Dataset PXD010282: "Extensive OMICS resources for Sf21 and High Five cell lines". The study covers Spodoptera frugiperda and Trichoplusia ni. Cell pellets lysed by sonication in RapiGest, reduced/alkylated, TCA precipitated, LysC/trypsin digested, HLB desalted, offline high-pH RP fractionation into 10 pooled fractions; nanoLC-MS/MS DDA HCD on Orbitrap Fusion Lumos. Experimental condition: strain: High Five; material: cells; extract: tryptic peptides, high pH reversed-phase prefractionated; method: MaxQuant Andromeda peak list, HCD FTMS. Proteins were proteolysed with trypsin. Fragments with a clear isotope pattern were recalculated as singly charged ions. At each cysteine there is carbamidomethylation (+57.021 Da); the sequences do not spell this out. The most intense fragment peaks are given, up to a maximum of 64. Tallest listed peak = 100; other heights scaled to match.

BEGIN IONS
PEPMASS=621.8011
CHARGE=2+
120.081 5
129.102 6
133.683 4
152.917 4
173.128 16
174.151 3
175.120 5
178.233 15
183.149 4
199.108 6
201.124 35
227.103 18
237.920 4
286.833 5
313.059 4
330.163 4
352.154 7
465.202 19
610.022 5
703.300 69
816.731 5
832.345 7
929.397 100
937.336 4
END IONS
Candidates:
1. SLLPEPDDNSR, 0.99
Monoisotopic mass: 1241.5888 Da | Precursor mass error: -0.9 ppm | Matched intensity: 80% | Bond coverage: 5 of 10 | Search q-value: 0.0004 | Neutral mass: 1241.588 Da | Residues the ladder does not order: S1-L2, P6-S10
Peak labels:
a2 173.128
y1 175.120
int. PE-CO 199.108
b2 201.124
int. PE 227.103
y6++ 352.154
y8++ 465.202
y6 703.300
y7 832.345
y8 929.397